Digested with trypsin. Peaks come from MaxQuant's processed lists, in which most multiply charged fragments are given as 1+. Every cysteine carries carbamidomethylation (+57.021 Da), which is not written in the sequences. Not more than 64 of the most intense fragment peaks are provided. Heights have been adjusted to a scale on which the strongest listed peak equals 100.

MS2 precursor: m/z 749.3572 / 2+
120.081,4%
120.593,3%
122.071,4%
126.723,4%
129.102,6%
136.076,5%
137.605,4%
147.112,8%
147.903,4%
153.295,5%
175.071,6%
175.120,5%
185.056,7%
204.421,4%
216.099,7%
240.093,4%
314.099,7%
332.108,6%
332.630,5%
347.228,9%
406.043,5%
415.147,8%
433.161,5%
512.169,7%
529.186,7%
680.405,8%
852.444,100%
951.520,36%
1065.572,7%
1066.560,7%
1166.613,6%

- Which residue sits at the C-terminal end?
  Lysine [K].

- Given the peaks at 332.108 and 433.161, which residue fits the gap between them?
  gap=101.053; residue=threonine (T); residue mass=101.048

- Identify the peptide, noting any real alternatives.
  DSETNVGDFSVSLK
ID confidence: 99%

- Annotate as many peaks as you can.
  147.112 y1, 347.228 y3, 680.405 y6, 852.444 y8, 951.520 y9, 1065.572 y10, 1166.613 y11, 332.108 b3, 433.161 b4, 129.102 y1-H2O, 185.056 b2-H2O, 314.099 b3-H2O, 415.147 b4-H2O, 529.186 b5-H2O, 175.071 a2, 216.099 int TN, 120.081 Imm-F

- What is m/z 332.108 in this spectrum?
  It is b3 at m/z 332.108: the first 3 residues (DSE), charge 1+.